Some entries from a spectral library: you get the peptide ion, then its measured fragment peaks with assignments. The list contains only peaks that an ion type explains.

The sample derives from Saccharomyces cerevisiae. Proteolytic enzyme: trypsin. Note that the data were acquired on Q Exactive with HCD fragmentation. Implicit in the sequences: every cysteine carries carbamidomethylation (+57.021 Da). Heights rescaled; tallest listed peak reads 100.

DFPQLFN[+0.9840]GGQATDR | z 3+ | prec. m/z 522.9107
120.080 100 [imm. F]
145.060 5 [internal-N[+0.9840]G-28]
158.092 4 [y(1)-17]
173.055 3 [internal-N[+0.9840]G]
175.118 43 [y(1)]
186.087 6 [internal-GQ]
198.123 13 [internal-PQ-28]
214.154 3 [internal-QL-28]
226.117 99 [internal-PQ]
230.076 4 [internal-N[+0.9840]GG]
235.106 94 [a(2)]
242.148 3 [internal-QL]
263.101 14 [b(2)]
273.117 4 [y(2)-17]
286.642 9 [y(5)-18^2+]
290.144 14 [y(2)]
339.201 41 [internal-PQL]
358.133 3 [internal-N[+0.9840]GGQ]
391.191 45 [y(3)]
401.175 3 [y(8)-18^2+]
444.219 5 [y(4)-18]
462.228 89 [y(4)]
486.268 15 [internal-FPQL]
488.210 4 [b(4)]
573.260 18 [y(5)-17]
590.287 12 [y(5)]
601.295 13 [b(5)]
647.310 4 [y(6)]
652.817 3 [y(12)^2+]
704.329 35 [y(7)]
802.330 4 [y(8)-17]
819.355 34 [y(8)]
949.404 3 [y(9)-17]
966.426 14 [y(9)]
1079.515 5 [y(10)]
Reliability: confident